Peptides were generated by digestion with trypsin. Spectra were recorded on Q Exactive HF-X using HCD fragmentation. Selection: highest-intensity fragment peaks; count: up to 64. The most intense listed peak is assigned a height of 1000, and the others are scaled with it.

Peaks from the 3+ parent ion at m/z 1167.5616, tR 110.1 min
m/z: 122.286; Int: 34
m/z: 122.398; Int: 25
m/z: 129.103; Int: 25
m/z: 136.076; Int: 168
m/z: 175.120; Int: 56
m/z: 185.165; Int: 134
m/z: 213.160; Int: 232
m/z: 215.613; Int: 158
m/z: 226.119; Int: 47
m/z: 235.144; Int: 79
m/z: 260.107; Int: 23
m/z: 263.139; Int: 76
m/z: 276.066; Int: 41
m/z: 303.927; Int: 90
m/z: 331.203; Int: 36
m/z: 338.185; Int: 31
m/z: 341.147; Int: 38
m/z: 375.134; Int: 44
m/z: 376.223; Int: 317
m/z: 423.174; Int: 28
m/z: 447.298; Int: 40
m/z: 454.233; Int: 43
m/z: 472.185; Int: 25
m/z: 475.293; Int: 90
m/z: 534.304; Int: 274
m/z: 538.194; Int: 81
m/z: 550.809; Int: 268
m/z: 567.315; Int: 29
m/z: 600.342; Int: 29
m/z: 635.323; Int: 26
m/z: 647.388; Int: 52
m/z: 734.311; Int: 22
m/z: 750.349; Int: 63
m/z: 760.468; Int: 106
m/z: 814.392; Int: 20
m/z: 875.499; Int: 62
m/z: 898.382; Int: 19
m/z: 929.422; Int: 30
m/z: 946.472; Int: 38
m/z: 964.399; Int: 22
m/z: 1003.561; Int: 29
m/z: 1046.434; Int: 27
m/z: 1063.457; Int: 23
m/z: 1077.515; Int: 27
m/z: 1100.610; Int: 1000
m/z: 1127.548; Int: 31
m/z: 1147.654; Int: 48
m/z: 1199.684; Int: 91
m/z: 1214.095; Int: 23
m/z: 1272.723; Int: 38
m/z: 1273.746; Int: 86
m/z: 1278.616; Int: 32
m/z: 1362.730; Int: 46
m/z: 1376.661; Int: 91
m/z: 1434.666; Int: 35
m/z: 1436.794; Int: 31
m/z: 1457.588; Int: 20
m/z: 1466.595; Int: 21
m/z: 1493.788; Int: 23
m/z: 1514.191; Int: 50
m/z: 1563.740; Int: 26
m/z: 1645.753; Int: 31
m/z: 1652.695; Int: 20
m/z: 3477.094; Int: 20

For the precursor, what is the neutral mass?
3499.663 Da, calculated as (m/z − 1.00728) × 3.

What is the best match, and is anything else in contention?
LVYVC[+57.0215]DPVMGDKWNGEGSMYVPQDLLPVYR - very strong, 99%

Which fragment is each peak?
136.076 is immonium Y, 175.120 is y1, 185.165 is a2, 213.160 is b2, 226.119 is internal PQ, 235.144 is internal VY-CO, 260.107 is internal VC[+57.0215], 263.139 is internal VY, 276.066 is internal C[+57.0215]D, 338.185 is y2, 341.147 is internal PQD, 375.134 is internal VC[+57.0215]D, 376.223 is b3, 447.298 is a4, 454.233 is internal PQDL, 472.185 is internal VC[+57.0215]DP, 475.293 is b4, 534.304 is y4, 538.194 is internal YVC[+57.0215]D, 550.809 is y9^2, 567.315 is internal PQDLL, 600.342 is y10^2, 635.323 is b5, 647.388 is y5, 750.349 is b6, 760.468 is y6, 875.499 is y7, 946.472 is b8, 1003.561 is y8, 1077.515 is b9, 1100.610 is y9, 1199.684 is y10, 1362.730 is y11, 1493.788 is y12, 1563.740 is b13

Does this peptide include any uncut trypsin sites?
It contains 1, located after K12.

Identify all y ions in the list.
y1, y2, y4, y5, y6, y7, y8, y9, y10, y11 and y12.

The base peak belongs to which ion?
The peak at m/z 1100.610 is the ion y9, which here means the last 9 residues (PQDLLPVYR), charge 1+.